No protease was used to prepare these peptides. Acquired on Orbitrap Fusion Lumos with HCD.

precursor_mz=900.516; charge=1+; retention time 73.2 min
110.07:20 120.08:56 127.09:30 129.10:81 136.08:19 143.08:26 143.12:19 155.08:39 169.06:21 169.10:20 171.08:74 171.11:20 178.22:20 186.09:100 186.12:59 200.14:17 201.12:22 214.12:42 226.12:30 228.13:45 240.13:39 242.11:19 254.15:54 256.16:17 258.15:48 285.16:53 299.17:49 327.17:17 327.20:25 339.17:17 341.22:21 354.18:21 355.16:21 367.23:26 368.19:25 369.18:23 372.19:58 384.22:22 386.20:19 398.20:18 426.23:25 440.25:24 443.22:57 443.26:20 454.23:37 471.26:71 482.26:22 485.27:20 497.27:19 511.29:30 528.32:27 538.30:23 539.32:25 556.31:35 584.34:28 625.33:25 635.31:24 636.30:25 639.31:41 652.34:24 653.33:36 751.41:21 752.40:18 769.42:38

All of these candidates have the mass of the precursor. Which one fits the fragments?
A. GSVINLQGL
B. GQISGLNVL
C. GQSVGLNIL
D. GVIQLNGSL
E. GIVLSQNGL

B, which is GQISGLNVL.

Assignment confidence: high
Marked peaks: 186.09 [b(2)], 240.13 [ISG-H2O internal], 258.15 [ISG internal], 285.16 [GLN internal], 299.17 [b(3)], 327.20 [y(3)-H2O], 368.19 [b(4)-H2O], 369.18 [b(4)-NH3], 372.19 [SGLN internal], 384.22 [GLNV internal], 386.20 [b(4)], 443.22 [b(5)], 528.32 [a(6)], 538.30 [b(6)-H2O], 556.31 [b(6)], 584.34 [y(6)-H2O], 652.34 [b(7)-H2O], 653.33 [b(7)-NH3], 751.41 [b(8)-H2O], 752.40 [b(8)-NH3], 769.42 [b(8)]